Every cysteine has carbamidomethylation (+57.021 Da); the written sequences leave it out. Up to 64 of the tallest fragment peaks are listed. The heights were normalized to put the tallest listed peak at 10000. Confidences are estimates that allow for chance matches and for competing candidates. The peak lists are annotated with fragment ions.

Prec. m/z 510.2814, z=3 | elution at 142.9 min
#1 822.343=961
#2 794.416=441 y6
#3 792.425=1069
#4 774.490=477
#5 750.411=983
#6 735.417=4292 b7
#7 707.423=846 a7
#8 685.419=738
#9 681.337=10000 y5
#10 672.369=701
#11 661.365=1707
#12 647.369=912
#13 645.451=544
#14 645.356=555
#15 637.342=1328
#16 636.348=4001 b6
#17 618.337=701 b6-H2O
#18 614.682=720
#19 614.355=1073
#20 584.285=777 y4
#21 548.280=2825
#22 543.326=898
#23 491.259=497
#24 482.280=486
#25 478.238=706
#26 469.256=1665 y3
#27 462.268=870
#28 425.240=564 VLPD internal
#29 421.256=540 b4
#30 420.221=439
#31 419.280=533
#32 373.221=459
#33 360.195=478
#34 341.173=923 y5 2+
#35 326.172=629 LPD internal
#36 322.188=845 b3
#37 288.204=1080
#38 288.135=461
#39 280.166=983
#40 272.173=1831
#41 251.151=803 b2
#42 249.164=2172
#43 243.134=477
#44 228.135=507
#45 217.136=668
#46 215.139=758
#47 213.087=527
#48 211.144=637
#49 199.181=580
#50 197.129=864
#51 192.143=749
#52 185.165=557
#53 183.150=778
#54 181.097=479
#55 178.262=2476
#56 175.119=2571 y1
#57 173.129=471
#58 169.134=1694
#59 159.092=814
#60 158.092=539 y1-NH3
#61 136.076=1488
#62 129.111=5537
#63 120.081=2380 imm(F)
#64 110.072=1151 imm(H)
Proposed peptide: LHAVTNVLPDFFR
Probability: 99%
Mass error: +1.7 ppm; Bond coverage: 9 of 12; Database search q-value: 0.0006; From protein: Sensory box/GGDEF family protein (RHE_CH02005, Q2K8P6)

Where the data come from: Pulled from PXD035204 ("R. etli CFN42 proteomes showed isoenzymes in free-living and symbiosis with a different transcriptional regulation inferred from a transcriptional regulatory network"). Taxonomy: Rhizobium etli CFN 42. Sample details: strain: CFN42; material: free-living cells; setting: free-living culture; time: 6 h growth; medium: minimal medium with ammonium chloride and succinate. Proteins were digested with trypsin. Acquisition: HCD on LTQ.